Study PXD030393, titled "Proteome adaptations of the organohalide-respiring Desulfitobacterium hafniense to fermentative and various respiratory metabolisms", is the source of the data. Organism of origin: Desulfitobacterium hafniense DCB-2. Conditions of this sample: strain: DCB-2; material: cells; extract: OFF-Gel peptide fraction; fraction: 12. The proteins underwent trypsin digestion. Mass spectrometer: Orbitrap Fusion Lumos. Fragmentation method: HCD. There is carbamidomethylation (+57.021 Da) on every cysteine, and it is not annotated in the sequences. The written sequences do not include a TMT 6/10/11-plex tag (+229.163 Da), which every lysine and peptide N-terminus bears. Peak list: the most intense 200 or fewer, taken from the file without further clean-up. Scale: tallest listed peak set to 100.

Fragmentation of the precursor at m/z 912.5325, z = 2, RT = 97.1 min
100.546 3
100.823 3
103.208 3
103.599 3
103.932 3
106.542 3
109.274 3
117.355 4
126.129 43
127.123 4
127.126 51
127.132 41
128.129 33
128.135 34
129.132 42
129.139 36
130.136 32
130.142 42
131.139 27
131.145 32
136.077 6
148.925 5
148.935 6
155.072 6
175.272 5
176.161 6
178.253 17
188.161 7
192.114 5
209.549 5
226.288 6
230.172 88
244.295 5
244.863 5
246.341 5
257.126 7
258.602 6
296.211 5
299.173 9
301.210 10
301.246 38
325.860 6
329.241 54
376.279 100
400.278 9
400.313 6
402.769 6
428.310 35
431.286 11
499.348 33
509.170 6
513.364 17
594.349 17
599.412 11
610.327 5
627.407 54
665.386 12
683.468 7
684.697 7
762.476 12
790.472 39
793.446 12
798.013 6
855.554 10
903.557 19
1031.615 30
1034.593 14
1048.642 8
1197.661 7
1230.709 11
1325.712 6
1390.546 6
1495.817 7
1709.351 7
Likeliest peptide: VVAQYLQQAW[Dioxidation]K
Confidence: 0.90
Lower-ranked matches: n/a
Modified residues: dioxidation on W10 | Molecular formula: C79[13C]8H136N18[15N]2O22 | Precursor mass error: +8.6 ppm | Source protein: Extracellular solute-binding protein family 5 (Dhaf_3016, B8FZX8) | Protein's organism: Desulfitobacterium hafniense | Neutral mass: 1823.050 Da | Order not fixed by the main ion series: none
Identified fragments: reporter ion at 126.129, reporter ion at 127.123, reporter ion at 127.126, reporter ion at 127.132, reporter ion at 128.129, reporter ion at 128.135, reporter ion at 129.132, reporter ion at 129.139, reporter ion at 130.136, reporter ion at 130.142, reporter ion at 131.139, reporter ion at 131.145, Imm-Y at 136.077, cleaved tag at 230.172, internal-QQ at 257.126, internal-VAQ at 299.173, a1 at 301.246, b1 at 329.241, y1 at 376.279, a2 at 400.313, b2 at 428.310, b3 at 499.348, y2 at 594.349, a4 at 599.412, b4 at 627.407, y3 at 665.386, a5 at 762.476, b5 at 790.472, y4 at 793.446, b6 at 903.557, b7 at 1031.615, y6 at 1034.593, y7 at 1197.661, b9 at 1230.709, y8 at 1325.712, y10 at 1495.817